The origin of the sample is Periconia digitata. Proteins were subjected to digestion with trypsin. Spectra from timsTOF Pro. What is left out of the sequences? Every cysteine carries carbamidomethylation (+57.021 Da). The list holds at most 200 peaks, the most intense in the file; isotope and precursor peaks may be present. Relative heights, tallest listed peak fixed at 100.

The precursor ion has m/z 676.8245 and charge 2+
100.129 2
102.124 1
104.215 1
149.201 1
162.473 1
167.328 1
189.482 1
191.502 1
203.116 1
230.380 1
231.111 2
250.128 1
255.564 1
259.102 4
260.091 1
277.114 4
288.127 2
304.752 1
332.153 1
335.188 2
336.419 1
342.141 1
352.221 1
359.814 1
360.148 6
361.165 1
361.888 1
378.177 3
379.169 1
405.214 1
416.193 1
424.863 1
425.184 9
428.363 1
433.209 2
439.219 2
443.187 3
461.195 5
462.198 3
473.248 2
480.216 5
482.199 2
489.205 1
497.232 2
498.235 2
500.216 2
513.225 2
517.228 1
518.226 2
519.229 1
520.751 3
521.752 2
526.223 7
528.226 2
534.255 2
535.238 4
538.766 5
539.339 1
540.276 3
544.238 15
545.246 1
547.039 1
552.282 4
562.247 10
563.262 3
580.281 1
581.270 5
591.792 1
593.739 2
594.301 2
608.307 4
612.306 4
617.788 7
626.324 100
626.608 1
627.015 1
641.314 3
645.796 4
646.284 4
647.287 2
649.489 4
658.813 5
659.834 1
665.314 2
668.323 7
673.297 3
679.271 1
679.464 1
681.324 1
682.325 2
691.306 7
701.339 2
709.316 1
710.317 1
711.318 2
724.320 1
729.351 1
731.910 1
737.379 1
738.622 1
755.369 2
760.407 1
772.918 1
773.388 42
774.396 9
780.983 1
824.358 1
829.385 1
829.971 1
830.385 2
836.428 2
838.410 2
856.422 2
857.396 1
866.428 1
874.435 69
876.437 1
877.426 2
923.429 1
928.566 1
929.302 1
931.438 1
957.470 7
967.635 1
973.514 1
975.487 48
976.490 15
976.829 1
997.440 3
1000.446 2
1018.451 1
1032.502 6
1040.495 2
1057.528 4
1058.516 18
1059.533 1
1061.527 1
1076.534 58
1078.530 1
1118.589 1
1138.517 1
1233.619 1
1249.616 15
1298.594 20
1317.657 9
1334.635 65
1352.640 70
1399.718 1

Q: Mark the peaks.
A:
259.10  b2-H2O+
277.11  b2+
335.19  y3+
360.15  b3-H2O+
379.17  internal-PGHS
461.20  b4-H2O+
462.20  b4-H2O+ isotope
480.22  internal-PGHST
538.77  y10++
544.24  b10-H2O++
562.25  b5-H2O+
608.31  y6-H2O+
612.31  y11++
626.32  y6+
668.32  precursor-NH3++
709.32  b6-H2O+
755.37  y7-H2O+
773.39  y7+
774.40  y7+ isotope
856.42  y8-H2O+
857.40  y8-NH3+
874.44  y8+
957.47  y9-H2O+
975.49  y9+
976.49  y9+ isotope
1000.45  b9-H2O+
1018.45  b9+
1058.52  y10-H2O+
1076.53  y10+
1352.64  precursor+

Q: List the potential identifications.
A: EFTTTFPGHSTK
Posterior probability: 99%
Alternatives: none

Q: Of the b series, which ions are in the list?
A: b2 and b9.

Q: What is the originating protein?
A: Metal-dependent protein hydrolase (PDIGIT_LOCUS11868, A0A9W4XNT5), residues 113 to 124.

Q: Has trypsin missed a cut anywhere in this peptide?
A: No missed cleavages.

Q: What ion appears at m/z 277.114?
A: That peak, m/z 277.114, is b2+: the first 2 residues (EF), charge 1+.